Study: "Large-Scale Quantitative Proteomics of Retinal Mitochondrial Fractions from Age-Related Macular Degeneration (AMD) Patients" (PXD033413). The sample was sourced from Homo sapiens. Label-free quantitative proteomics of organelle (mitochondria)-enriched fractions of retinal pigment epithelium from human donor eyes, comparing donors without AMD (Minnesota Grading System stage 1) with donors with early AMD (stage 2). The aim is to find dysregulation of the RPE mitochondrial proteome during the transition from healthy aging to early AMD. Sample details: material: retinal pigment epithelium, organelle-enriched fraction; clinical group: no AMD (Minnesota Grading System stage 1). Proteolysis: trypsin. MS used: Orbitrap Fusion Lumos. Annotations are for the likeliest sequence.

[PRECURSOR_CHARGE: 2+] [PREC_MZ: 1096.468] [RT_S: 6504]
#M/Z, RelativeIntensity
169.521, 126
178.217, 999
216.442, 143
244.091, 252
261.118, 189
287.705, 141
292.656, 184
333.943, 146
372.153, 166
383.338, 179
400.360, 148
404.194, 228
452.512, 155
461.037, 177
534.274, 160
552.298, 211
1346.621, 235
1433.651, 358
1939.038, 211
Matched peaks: 244.091: b3 | 372.153: b4 | 552.298: y4 | 1346.621: y11 | 1433.651: y12
Putative peptide: AGDQEEESC(cam)EFSSALEYLK (prob. 90%)
Mods: carbamidomethylation on C9 | Chemical formula: C92H138N22O38S | Calculated monoisotopic mass: 2190.9263 Da | Bond coverage: 5 of 18 | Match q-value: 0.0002 | Precursor neutral mass: 2190.921 Da | Order not fixed by the main ion series: A1-D3, C9-L15, E16-K19